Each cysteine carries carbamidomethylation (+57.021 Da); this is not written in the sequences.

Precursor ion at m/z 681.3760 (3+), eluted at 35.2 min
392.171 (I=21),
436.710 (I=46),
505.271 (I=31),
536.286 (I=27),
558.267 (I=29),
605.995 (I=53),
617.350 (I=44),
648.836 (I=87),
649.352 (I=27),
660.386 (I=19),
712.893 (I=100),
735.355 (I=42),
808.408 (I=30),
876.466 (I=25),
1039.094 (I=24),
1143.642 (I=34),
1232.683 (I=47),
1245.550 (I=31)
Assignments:
y6: 735.355
y7++ +H: 436.710
y11++: 648.836
y12++ +K: 712.893
y15+++ +DYI: 605.995
b4: 505.271
y5-CH4SO: 558.267
y11-CH4SO: 1232.683
ID: LLDYIKPTLIHIM[Oxidation]ENGR, probability 0.90
Modifications: oxidation on M13
Intensity explained: 61%
Bonds covered: 6 of 16
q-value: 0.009
Neutral mass: 2041.106 Da
Order taken from the database: D3-Y4, P7-I10, I12-R17

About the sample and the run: The sample material stems from Arabidopsis thaliana. Experimental condition: strain: Col-0; time: 2.5 weeks growth; medium: soil, 16 hour photoperiod. Proteins were subjected to digestion with trypsin. The peptides were measured on Q Exactive.